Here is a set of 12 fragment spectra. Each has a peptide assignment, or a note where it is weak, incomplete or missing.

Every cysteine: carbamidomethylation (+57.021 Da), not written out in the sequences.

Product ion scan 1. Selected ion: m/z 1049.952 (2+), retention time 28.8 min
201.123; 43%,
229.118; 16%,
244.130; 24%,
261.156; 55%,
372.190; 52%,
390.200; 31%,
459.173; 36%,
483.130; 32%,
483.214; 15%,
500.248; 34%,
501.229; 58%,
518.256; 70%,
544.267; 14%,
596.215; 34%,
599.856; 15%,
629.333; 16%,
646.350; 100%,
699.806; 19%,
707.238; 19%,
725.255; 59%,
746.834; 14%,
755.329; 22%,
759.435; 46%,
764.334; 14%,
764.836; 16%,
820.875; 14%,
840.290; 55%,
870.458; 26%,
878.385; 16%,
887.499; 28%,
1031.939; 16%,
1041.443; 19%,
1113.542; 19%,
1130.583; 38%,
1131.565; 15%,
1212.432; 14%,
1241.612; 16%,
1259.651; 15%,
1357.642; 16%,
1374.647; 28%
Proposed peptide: DLDDIEDENEQLKQENK, carrying an aluminium ion in place of three protons (+23.958 Da) at an undetermined site
Confidence: 0.90
Not ruled out: none
Precursor neutral mass: 2097.889 Da
Assigned peaks:
mz,ion
261.156,y2
390.200,y3
518.256,y4
646.350,y5
759.435,y6
887.499,y7
1130.583,y9
1374.647,y11
878.385,y14 2+
229.118,b2
483.130,b4
596.215,b5
725.255,b6
840.290,b7
1212.432,b10
244.130,y2-NH3
372.190,y3-H2O
500.248,y4-H2O
501.229,y4-NH3
629.333,y5-NH3
870.458,y7-NH3
1113.542,y9-NH3
1241.612,y10-H2O
1357.642,y11-NH3
707.238,b6-H2O
201.123,a2
1041.443,parent-NH3 2+

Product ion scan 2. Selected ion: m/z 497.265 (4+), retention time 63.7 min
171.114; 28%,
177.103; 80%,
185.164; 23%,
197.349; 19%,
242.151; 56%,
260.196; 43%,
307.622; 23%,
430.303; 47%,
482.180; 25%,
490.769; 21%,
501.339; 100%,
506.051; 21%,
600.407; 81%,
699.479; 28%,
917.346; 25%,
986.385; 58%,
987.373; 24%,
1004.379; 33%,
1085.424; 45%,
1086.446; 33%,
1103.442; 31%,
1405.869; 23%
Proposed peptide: GFMDHEAESVLAVVAAVLK
Confidence: 0.90
Not ruled out: none
PTMs: none | Formula: C89H144N22O27S | Matched intensity: 64% | Precursor neutral mass: 1985.031 Da
Assigned peaks:
mz,ion
260.196,y2
430.303,y4
501.339,y5
600.407,y6
699.479,y7
917.346,b8
1004.379,b9
1103.442,b10
177.103,a2
171.114,int AV
242.151,int VAA

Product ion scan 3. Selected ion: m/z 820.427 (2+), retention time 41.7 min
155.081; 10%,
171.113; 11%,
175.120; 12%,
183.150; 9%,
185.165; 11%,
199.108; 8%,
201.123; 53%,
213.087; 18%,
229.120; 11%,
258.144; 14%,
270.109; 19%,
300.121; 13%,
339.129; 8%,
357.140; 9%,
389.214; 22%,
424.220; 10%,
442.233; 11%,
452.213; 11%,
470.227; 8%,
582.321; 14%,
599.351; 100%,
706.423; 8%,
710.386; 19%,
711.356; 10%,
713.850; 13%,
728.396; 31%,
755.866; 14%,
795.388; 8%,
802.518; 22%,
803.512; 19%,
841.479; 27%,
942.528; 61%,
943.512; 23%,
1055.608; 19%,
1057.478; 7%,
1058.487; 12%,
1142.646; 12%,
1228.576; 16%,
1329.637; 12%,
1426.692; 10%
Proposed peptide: DIGPDSLTIEPLNQK
Confidence: 0.99
Not ruled out: none
PTMs: none | Formula: C71H118N18O26 | Matched intensity: 64% | Precursor neutral mass: 1638.839 Da
Assigned peaks:
mz,ion
389.214,y3
599.351,y5
728.396,y6
841.479,y7
942.528,y8
1055.608,y9
1142.646,y10
229.120,b2
582.321,y5-NH3
710.386,y6-H2O
201.123,a2
258.144,a3
155.081,int GP
171.113,int IG
213.087,int PD
270.109,int GPD
300.121,int PDS
357.140,int GPDS

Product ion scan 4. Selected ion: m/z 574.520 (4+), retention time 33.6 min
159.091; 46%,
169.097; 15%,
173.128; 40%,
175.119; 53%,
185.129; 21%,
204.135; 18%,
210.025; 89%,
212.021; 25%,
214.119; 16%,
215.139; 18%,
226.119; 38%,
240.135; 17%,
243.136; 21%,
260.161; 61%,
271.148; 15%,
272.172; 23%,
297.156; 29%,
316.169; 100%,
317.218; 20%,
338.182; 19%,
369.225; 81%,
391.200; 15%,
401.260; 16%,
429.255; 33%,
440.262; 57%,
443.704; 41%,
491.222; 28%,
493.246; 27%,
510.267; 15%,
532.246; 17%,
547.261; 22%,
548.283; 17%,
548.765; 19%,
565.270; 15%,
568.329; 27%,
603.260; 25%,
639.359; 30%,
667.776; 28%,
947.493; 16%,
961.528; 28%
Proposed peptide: AAAPQAWAGPMEEPPQAQAPPR, carrying an aluminium ion in place of three protons (+23.958 Da) at an undetermined site
Confidence: 0.40
Not ruled out: none
Precursor neutral mass: 2294.051 Da
Assigned peaks:
mz,ion
175.119,y1
272.172,y2
369.225,y3
440.262,y4
639.359,y6
961.528,y9
214.119,b3
510.267,b6
493.246,b6-NH3
226.119,int AGP
240.135,int AAP
297.156,int APQ
159.091,Imm-W

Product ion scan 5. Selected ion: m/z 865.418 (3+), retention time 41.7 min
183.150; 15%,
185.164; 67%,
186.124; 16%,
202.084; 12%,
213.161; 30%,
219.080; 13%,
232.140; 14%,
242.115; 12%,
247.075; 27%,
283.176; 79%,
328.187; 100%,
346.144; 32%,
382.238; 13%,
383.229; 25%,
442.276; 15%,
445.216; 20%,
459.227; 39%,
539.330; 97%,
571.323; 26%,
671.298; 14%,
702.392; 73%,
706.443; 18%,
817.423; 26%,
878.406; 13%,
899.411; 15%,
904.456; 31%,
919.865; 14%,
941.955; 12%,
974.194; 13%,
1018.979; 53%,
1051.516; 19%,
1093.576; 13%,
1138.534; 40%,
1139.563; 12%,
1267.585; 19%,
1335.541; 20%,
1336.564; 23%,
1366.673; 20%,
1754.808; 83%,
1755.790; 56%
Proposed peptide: IVDMVPGKPMCVESFSDYPPLGR
Confidence: 0.99
Not ruled out: none
PTMs: only the fixed ones | Formula: C115H180N28O34S3 | Matched intensity: 74% | Precursor neutral mass: 2593.232 Da
Assigned peaks:
mz,ion
232.140,y2
442.276,y4
539.330,y5
702.392,y6
817.423,y7
904.456,y8
1051.516,y9
1138.534,y10
1267.585,y11
1366.673,y12
1754.808,y15
941.955,y16 2+
1018.979,y18 2+
213.161,b2
328.187,b3
459.227,b4
185.164,a2
186.124,int GK
219.080,int DM-CO
247.075,int DM
283.176,int PGK
346.144,int VDM
671.298,int PGKPMC

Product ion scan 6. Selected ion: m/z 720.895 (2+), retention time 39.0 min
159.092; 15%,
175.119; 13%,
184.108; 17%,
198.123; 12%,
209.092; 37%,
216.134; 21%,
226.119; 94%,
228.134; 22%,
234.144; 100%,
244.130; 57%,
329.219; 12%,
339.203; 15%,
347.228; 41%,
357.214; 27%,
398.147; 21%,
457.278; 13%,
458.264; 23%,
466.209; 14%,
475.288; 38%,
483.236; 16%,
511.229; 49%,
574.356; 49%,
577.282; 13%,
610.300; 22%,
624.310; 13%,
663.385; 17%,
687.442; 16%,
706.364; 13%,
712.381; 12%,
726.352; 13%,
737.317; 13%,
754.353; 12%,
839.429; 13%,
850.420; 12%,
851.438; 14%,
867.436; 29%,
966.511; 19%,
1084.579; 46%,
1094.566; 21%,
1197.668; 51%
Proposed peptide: DKINN[-17.0265]WIVQLSK
Confidence: 0.35
Not ruled out: DKIN[-17.0265]NWIVQLSK, 0.35
Precursor neutral mass: 1439.775 Da
Assigned peaks for the leading candidate:
mz,ion
234.144,y2
347.228,y3
475.288,y4
574.356,y5
687.442,y6
1084.579,y9
1197.668,y10
663.385,y11 2+
244.130,b2
357.214,b3
754.353,b6
867.436,b7
966.511,b8
1094.566,b9
457.278,y4-H2O
458.264,y4-NH3
226.119,b2-H2O
339.203,b3-H2O
216.134,a2
329.219,a3
712.381,parent-NH3 2+
228.134,int IN
398.147,int NN[-17.0265]W
511.229,int INN[-17.0265]W
159.092,Imm-W

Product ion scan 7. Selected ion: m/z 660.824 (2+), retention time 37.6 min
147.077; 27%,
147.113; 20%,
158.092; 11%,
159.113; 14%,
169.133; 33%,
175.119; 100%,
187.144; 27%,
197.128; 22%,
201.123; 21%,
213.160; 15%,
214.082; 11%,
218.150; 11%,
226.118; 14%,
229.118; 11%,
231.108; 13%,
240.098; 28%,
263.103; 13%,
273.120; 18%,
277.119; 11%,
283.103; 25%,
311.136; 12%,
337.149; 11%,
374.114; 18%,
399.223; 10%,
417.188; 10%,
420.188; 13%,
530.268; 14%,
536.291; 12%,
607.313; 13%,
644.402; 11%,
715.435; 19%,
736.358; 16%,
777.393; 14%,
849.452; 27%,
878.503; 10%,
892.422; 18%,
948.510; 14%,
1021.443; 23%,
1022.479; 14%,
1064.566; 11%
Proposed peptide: LSVEDSLECLR
Confidence: 0.99
Not ruled out: none
PTMs: only the fixed ones | Formula: C54H93N15O21S | Matched intensity: 22% | Precursor neutral mass: 1319.633 Da
Assigned peaks:
mz,ion
175.119,y1
777.393,y6
892.422,y7
201.123,b2
158.092,y1-NH3

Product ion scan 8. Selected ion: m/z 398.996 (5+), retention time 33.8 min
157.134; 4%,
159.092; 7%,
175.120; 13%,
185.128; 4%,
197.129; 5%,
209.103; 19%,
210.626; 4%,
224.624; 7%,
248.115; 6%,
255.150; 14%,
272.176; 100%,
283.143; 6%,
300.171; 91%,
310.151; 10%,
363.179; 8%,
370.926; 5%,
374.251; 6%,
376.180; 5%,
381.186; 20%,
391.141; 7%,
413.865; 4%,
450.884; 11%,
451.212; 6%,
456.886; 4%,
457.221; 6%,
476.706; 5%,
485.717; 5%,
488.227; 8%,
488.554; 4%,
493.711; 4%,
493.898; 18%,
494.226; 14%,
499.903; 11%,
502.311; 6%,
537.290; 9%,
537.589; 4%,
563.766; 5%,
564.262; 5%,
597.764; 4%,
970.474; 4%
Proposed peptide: HATALEELSEQLEQAKR with a calcium ion in place of two protons (+37.947 Da); the site is not settled
Confidence: 0.90
Not ruled out: none
Precursor neutral mass: 1989.944 Da
Assigned peaks:
mz,ion
175.120,y1
374.251,y3
502.311,y4
563.766,y9 2+
376.180,y9 3+
413.865,y10 3+
456.886,y11 3+
499.903,y12 3+
537.589,y13 3+
209.103,b2
310.151,b3
381.186,b4
363.179,b4-H2O
457.221,y11 3+ M+1
564.262,y9 2+ M+1

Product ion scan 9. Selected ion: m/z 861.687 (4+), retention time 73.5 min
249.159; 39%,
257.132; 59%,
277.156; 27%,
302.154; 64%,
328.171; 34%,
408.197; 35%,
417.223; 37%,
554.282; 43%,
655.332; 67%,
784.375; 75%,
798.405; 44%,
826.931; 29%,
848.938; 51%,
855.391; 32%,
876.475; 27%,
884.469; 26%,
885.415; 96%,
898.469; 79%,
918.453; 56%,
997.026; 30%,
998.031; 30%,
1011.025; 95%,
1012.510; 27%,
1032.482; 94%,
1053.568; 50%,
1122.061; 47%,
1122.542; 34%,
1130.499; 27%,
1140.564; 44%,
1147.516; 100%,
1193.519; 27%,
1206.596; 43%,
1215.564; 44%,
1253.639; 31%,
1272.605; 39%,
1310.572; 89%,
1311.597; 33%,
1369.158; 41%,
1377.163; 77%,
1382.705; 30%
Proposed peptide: VAMLYLPLIGIIMETVPQLYDFTETHNQR and a potassium ion in place of a proton (+37.956 Da), position not fixed by the fragments
Confidence: 0.40
Not ruled out: none
Precursor neutral mass: 3442.719 Da
Assigned peaks:
mz,ion
417.223,y3
554.282,y4
655.332,y5
328.171,y5 2+
784.375,y6
885.415,y7
1032.482,y8
1147.516,y9
1310.572,y10
1130.499,y18 2+
1215.564,y20 2+
1377.163,y23 2+
918.453,y23 3+
302.154,b3
249.159,int LY-CO
277.156,int LY
408.197,int MLY

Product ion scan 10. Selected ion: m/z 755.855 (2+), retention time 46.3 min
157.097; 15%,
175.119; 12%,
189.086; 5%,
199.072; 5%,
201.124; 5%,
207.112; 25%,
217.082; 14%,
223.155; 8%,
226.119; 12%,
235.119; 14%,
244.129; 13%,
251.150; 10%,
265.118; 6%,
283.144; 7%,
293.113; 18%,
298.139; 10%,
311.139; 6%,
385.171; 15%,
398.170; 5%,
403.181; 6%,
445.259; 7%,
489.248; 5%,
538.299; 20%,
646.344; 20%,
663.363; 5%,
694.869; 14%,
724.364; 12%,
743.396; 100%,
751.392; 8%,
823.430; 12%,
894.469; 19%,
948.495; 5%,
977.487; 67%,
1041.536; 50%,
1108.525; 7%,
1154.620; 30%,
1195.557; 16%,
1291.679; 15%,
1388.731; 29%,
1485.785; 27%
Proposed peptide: DTVSMPEFMANLR
Confidence: 0.99
Not ruled out: none
PTMs: none | Formula: C64H103N17O21S2 | Matched intensity: 25% | Precursor neutral mass: 1509.695 Da
Assigned peaks:
mz,ion
175.119,y1
751.392,y6
977.487,y8
489.248,y8 2+
1108.525,y9
1195.557,y10
217.082,b2
403.181,b4
199.072,b2-H2O
298.139,b3-H2O
385.171,b4-H2O
189.086,a2

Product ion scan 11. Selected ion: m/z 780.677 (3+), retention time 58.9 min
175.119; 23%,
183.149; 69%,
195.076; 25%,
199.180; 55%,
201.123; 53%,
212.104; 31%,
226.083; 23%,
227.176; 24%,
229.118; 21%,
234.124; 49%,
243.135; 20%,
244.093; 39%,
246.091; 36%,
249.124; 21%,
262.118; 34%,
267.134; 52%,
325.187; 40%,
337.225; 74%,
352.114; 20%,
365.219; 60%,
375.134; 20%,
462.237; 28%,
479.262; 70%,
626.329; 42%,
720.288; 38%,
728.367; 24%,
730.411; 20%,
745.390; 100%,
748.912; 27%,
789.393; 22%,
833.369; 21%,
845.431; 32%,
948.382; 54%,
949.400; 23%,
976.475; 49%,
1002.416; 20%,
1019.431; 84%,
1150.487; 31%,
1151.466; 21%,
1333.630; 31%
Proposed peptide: NPTDEYLDAMMNEAPGPINFT
Confidence: 0.90
Not ruled out: none
PTMs: none | Formula: C101H150N24O36S2 | Matched intensity: 45% | Precursor neutral mass: 2339.009 Da
Assigned peaks:
mz,ion
267.134,y2
745.390,y7
212.104,b2
720.288,b6
833.369,b7
1019.431,b9
1150.487,b10
249.124,y2-H2O
728.367,y7-NH3
195.076,b2-NH3
1002.416,b9-NH3
325.187,int PIN
365.219,int PGPI
375.134,int MNE
479.262,int PGPIN
626.329,int PGPINF

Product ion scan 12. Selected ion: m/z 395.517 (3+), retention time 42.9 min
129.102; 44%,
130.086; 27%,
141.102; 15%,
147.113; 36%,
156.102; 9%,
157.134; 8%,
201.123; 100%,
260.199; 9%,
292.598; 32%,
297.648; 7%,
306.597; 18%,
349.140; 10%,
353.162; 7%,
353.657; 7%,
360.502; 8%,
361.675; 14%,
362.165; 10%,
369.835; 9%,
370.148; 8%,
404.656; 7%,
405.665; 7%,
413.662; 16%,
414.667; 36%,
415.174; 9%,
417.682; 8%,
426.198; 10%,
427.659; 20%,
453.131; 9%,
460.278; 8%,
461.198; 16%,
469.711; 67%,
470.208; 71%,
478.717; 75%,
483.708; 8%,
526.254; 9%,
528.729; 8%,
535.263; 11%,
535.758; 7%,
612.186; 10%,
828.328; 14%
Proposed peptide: DLSEELEALK + a calcium ion in place of two protons (+37.947 Da) (site open)
Confidence: 0.90
Not ruled out: none
Precursor neutral mass: 1183.529 Da
Assigned peaks:
mz,ion
147.113,y1
260.199,y2
460.278,y4
478.717,y8 2+
535.263,y9 2+
612.186,b5
129.102,y1-H2O
130.086,y1-NH3
426.198,y7-H2O 2+
469.711,y8-H2O 2+
470.208,y8-NH3 2+
526.254,y9-H2O 2+
201.123,a2

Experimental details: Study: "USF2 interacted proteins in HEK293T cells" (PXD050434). Organism(s): Homo sapiens. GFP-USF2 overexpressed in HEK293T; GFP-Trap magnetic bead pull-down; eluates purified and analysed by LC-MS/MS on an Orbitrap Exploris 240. The sample: strain: HEK293T; material: cells; genotype: overexpression of GFP-USF2; treatment: GFP-Trap pull-down (bait GFP-USF2); extract: GFP-Trap eluate. Digest: trypsin. Instrument: Orbitrap Exploris 240; fragmentation: HCD.